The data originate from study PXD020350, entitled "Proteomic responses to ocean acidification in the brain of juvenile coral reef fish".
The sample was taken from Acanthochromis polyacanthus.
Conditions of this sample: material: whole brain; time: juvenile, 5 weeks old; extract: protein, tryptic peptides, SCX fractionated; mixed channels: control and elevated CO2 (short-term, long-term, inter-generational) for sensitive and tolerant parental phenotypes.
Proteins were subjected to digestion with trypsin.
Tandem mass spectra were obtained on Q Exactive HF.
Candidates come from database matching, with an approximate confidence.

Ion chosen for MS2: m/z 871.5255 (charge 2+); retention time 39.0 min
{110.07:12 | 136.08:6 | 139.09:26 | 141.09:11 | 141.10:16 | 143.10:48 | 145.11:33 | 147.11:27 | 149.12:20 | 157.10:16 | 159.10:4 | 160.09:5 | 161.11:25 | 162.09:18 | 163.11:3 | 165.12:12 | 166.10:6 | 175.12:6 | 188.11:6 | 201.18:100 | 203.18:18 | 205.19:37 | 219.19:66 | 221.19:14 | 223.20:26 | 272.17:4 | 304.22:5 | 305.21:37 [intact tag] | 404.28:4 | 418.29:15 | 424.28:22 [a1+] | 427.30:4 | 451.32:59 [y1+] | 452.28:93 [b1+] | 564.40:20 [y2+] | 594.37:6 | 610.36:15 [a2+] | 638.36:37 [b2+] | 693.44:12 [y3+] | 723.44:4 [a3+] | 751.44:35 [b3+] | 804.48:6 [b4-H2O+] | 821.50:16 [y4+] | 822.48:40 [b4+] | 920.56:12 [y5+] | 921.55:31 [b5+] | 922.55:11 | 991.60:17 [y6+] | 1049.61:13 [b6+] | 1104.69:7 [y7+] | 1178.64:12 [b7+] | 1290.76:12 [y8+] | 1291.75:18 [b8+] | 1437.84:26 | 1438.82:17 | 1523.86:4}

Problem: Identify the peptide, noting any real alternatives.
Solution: (itraq8)-FWLAVQELK(itraq8)
Certainty: secure

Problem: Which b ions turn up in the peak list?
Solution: b1, b2, b3, b4, b5, b6, b7 and b8.

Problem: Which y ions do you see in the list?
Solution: y1, y2, y3, y4, y5, y6, y7 and y8.

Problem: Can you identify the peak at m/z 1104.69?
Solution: m/z 1104.69 is identified as y7+, representing the last 7 residues (LAVQELK), charge 1+.